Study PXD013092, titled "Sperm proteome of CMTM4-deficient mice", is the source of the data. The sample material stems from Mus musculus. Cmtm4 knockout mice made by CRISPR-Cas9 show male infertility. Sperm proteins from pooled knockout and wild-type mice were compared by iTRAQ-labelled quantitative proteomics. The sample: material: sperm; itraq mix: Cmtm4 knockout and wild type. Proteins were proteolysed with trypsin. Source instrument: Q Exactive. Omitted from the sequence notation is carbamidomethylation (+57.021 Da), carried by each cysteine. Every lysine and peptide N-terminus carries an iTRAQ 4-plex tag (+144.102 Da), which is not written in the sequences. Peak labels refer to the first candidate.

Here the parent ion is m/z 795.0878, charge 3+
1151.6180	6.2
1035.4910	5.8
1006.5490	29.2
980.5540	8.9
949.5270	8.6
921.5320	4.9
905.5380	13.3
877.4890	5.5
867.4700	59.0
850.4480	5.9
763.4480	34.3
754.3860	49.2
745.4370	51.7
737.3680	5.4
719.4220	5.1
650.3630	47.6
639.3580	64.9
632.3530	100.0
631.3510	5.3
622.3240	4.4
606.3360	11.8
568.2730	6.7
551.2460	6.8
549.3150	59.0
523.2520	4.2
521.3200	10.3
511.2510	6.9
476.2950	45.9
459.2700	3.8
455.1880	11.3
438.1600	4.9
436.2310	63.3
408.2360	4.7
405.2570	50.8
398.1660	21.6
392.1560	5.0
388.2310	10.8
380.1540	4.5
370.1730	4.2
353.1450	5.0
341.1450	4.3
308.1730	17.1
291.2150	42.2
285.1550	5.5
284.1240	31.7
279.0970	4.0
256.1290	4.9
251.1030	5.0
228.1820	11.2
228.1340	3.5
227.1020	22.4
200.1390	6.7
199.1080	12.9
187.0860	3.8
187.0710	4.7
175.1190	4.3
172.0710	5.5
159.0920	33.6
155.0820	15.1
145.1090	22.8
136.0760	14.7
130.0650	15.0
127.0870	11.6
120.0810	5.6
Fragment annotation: 291.2150 -> y1 +K | 405.2570 -> y2 +N | 476.2950 -> y3 +A | 639.3580 -> y4 +Y | 754.3860 -> y5 +D | 867.4700 -> y6 +L | 980.5540 -> y7 +I | 1151.6180 -> y9 +GN | 308.1730 -> b1 +Y | 436.2310 -> b2 +Q | 549.3150 -> b3 +I | 650.3630 -> b4 +T | 763.4480 -> b5 +L | 949.5270 -> b6 +W | 1006.5490 -> b7 +G | 388.2310 -> y2-NH3 | 459.2700 -> y3-NH3 | 850.4480 -> y6-NH3 | 632.3530 -> b4-H2O | 745.4370 -> b5-H2O | 408.2360 -> a2 | 521.3200 -> a3 | 921.5320 -> a6 | 127.0870 -> internal-GP-CO | 155.0820 -> internal-GP | 172.0710 -> internal-GN | 187.0710 -> internal-EG | 199.1080 -> internal-PE-CO | 200.1390 -> internal-NI-CO | 227.1020 -> internal-PE | 228.1340 -> internal-NI | 251.1030 -> internal-DY-CO | 279.0970 -> internal-DY | 284.1240 -> internal-GPE | 285.1550 -> internal-GNI | 341.1450 -> internal-GPEG | 398.1660 -> internal-PEGN | 511.2510 -> internal-PEGNI | 136.0760 -> imm. Y | 159.0920 -> imm. W | 145.1090 -> cleaved tag
Match: YQITLWGPEGNILDYANK
Assignment confidence: 99%
Alternative assignments: none close
Chemical formula: C105[13C]6H167N25[15N]2O31; Backbone bonds with an ion: 15 of 17; Source protein: Alpha-N-acetylglucosaminidase (Naglu, O88325); Location: 642-659; Protein's organism: Mus musculus; Precursor neutral mass: 2382.242 Da